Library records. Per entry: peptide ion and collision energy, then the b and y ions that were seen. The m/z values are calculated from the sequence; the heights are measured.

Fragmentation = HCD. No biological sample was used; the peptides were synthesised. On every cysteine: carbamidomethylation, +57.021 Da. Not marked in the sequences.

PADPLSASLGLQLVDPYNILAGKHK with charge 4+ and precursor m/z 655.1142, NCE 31
147.113	11	y1
169.097	7	b2
284.124	28	b3
284.172	18	y2
381.177	7	b4
469.288	13	y4
494.261	21	b5
522.303	5	y9++
540.325	17	y5
570.330	6	y15+++
570.830	100	y10++
581.293	13	b6
628.343	41	y11++
652.330	24	b7
653.409	22	y6
677.878	54	y12++
734.420	55	y13++
739.362	34	b8
766.493	9	y7
798.449	20	y14++
824.448	4	b24+++
852.446	12	b9
854.991	9	y15++
880.536	12	y8
883.502	24	y16++
909.468	43	b10
940.044	5	y17++
1022.552	7	b11
1043.600	4	y9
1140.652	35	y10
1150.610	6	b12
1255.679	23	y11
1354.748	8	y12
1467.832	4	y13

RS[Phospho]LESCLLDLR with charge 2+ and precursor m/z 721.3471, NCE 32
175.119	9	y1
288.203	100	y2
324.107	6	b2
403.230	3	y3
516.314	1	y4
566.233	2	b4
789.429	2	y6
876.461	7	y7
926.380	2	b7
1005.503	4	y8
1039.464	8	b8
1118.587	7	y9
1154.491	16	b9
1267.575	2	b10

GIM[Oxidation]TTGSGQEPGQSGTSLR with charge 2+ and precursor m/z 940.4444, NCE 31
171.113	10	b2
175.119	9	y1
318.148	16	b3
375.235	4	y3
419.196	3	b4
533.304	7	y5
620.336	13	y6
748.395	3	y7
805.416	5	y8
902.469	100	y9
978.420	3	b10
1031.512	17	y10
1159.570	5	y11
1216.592	21	y12
1303.624	14	y13
1360.645	37	y14
1461.693	14	y15
1562.740	14	y16

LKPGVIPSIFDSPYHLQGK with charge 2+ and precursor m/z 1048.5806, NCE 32
147.113	4	y1
332.193	5	y3
339.239	23	b3
445.277	6	y4
495.329	10	b5
582.336	9	y5
608.413	6	b6
744.878	14	y13++
826.446	4	b15++
842.452	11	y7
927.991	34	y17++
929.484	22	y8
992.039	5	y18++
1191.579	13	y10
1391.695	7	y12
1488.748	100	y13
1601.832	12	y14
1757.922	3	y16
1854.975	6	y17

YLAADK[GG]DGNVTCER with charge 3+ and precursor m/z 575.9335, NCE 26
175.119	2	y1
277.155	31	b2
283.124	2	y4++
304.162	3	y2
332.658	1	y5++
348.192	6	b3
419.229	1	b4
464.192	10	y3
565.240	41	y4
581.280	1	b10++
596.772	10	y9++
654.286	16	y10++
664.308	11	y5
689.804	20	y11++
725.323	100	y12++
778.351	4	y6
781.865	15	y13++
835.373	14	y7
950.400	16	y8
1062.485	3	b9
1192.537	1	y9

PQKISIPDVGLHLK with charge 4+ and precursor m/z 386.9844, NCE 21
147.113	3	y1
199.132	3	y3++
226.119	4	b2
260.197	4	y2
284.184	4	y5++
293.508	37	y8+++
333.719	26	y6++
334.211	17	b6++
354.214	4	b3
382.737	11	b7++
391.232	3	y7++
397.256	7	y3
429.247	3	b12+++
439.758	100	y8++
440.250	78	b8++
467.298	5	b4
496.300	1	y9++
510.340	4	y4
518.295	3	b10++
554.330	5	b5
567.361	24	y5
666.430	9	y6
667.414	9	b6
781.457	8	y7
878.509	3	y8

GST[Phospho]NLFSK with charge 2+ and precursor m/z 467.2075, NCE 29
145.061	36	b2
147.113	45	y1
234.145	84	y2
304.674	4	y5++
326.075	3	b3
381.213	100	y3
438.697	3	y7++
440.118	2	b4
494.297	46	y4
553.202	5	b5
608.340	81	y5
789.354	7	y6

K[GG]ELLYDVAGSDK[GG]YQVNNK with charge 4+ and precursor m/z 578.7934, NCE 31
147.113	36	y1
261.156	32	y2
372.188	24	b2
375.199	51	y3
438.727	7	b6++
474.267	36	y4
485.272	32	b3
504.267	21	y7++
598.356	56	b4
602.326	29	y5
633.807	44	y10++
669.326	71	y11++
718.860	13	y12++
761.419	24	b5
765.389	44	y6
876.446	100	b6
975.515	19	b7

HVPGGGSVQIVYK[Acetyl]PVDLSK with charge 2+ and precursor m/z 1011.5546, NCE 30
147.113	6	y1
234.145	11	y2
237.135	100	b2
347.229	10	y3
462.256	11	y4
592.284	2	b7
658.377	61	y6
691.352	1	b8
819.411	4	b9
828.483	18	y7
893.491	50	y17++
932.495	5	b10
943.025	2	y18++
991.546	22	y8
1031.563	7	b11
1090.614	20	y9
1194.627	5	b12
1203.698	8	y10
1331.757	5	y11
1364.732	10	b13
1785.974	22	y17

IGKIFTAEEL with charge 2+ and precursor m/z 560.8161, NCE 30
132.102	100	y1
171.113	11	b2
261.145	21	y2
299.208	21	b3
330.708	3	b6++
366.226	5	b7++
390.187	7	y3
412.292	33	b4
430.747	18	b8++
495.269	16	b9++
559.360	38	b5
562.272	11	y5
660.408	26	b6
709.340	3	y6
731.445	43	b7
860.488	77	b8
950.519	10	y8
989.530	64	b9
1007.541	38	y9

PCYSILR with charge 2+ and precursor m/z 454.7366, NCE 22
175.119	9	y1
258.091	56	b2
288.203	5	y2
401.287	5	y3
406.210	12	y6++
421.154	9	b3
488.319	24	y4
508.186	1	b4
621.270	1	b5
651.382	100	y5
734.354	3	b6
811.413	66	y6

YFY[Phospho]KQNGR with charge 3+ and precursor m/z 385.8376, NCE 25
175.119	1	y1
232.140	5	y2
301.672	4	y5++
311.139	2	b2
346.183	11	y3
423.187	69	y6++
474.242	14	y4
496.721	100	y7++
554.169	2	b3
602.337	12	y5
845.367	2	y6

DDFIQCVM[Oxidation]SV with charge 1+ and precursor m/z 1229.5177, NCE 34
205.118	2	y2
231.061	11	b2
352.154	33	y3
378.130	100	b3
451.222	8	y4
491.214	39	b4
611.253	12	y5
619.272	11	b5
739.311	5	y6
779.303	16	b6
878.371	4	b7

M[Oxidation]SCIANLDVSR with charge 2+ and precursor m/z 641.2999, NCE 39
175.119	25	y1
235.075	30	b2
262.151	17	y2
361.219	63	y3
395.105	40	b3
476.246	21	y4
589.330	17	y5
703.373	36	y6
774.410	100	y7
887.495	40	y8
1047.525	28	y9
1134.557	15	y10